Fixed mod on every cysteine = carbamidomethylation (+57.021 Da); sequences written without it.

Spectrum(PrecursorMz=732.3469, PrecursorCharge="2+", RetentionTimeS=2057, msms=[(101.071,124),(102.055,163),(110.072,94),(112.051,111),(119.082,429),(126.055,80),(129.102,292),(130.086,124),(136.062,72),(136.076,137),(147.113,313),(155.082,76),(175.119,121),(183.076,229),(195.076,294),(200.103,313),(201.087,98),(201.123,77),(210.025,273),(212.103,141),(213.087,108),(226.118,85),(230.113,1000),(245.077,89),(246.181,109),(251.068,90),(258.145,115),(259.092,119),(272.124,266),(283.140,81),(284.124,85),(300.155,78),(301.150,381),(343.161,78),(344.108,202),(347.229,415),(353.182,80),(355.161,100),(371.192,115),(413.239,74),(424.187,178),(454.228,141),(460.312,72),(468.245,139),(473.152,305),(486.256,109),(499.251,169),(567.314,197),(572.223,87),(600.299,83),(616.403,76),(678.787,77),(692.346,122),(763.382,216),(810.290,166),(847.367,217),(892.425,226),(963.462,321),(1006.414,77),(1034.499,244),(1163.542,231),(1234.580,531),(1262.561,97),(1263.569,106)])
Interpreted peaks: 147.11: y1 +K, 347.23: y3 +SL, 692.35: y6 +TED, 763.38: y7 +A, 892.43: y8 +E, 963.46: y9 +A, 1034.50: y10 +A, 1163.54: y11 +E, 1234.58: y12 +A, 230.11: b2 +TQ, 301.15: b3 +A, 129.10: y1-H2O, 130.09: y1-NH3, 212.10: b2-H2O, 213.09: b2-NH3, 283.14: b3-H2O, 284.12: b3-NH3, 272.12: internal AEA, 343.16: internal AEAA, 101.07: imm. Q, 102.06: imm. E
Top candidate: TQAEAAEATEDSLK
Confidence in the match: high
Chemical formula: C59H98N16O27
Mass error: +0.4 ppm
Bonds covered: 9 of 13
Taxon: Porites lobata

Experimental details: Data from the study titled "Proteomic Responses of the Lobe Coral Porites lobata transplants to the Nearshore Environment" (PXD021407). The sample analysed here came from Porites lobata. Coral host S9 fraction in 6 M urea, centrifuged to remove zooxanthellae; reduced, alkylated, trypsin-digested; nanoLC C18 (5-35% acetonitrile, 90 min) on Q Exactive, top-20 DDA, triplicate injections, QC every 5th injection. The sample: material: coral fragment; extract: host S9 post-mitochondrial protein fraction, tryptic digest. The peptides come from proteins digested with trypsin. Note that the data were acquired on Q Exactive with HCD fragmentation.